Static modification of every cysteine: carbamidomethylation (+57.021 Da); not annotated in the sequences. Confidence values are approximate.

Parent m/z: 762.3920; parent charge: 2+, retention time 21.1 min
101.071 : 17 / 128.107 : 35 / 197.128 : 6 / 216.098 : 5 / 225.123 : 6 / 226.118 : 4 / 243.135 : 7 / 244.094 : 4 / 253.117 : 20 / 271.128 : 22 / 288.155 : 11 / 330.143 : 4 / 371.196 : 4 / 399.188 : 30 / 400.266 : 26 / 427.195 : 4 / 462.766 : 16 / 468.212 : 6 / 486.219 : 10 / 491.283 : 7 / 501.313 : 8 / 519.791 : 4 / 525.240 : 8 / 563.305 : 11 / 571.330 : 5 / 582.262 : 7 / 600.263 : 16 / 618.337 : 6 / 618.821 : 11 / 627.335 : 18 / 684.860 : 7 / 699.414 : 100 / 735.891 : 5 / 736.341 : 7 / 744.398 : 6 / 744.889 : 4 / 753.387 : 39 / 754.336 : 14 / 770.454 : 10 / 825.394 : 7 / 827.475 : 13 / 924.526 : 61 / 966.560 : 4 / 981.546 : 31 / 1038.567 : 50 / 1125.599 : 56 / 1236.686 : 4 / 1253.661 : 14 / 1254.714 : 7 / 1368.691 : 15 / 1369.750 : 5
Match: [+42.0106]-LDQSGGPGAPTTPRK
Estimated confidence: 0.99
Molecular formula: C64H106N20O23
Calculated mass: 1522.7740 Da
Mass error: -3.0 ppm
Explained intensity: 86%
Bond coverage: 11 of 14
Marked peaks: 400.266 [y3], 501.313 [y4], 699.414 [y6], 770.454 [y7], 827.475 [y8], 924.526 [y9], 462.766 [y9²⁺], 981.546 [y10], 491.283 [y10²⁺], 1038.567 [y11], 519.791 [y11²⁺], 1125.599 [y12], 563.305 [y12²⁺], 1253.661 [y13], 627.335 [y13²⁺], 1368.691 [y14], 271.128 [b2], 399.188 [b3], 486.219 [b4], 600.263 [b6], 754.336 [b8], 618.821 [y13-NH3²⁺], 253.117 [b2-H2O], 468.212 [b4-H2O], 128.107 [a1], 243.135 [a2], 371.196 [a3], 753.387 [precursor-H2O²⁺], 216.098 [internal-QS], 226.118 [internal-PGA], 244.094 [internal-DQ], 330.143 [internal-QSGG], 101.071 [immonium Q]

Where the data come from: The origin of the sample is Homo sapiens. Fragmentation: HCD.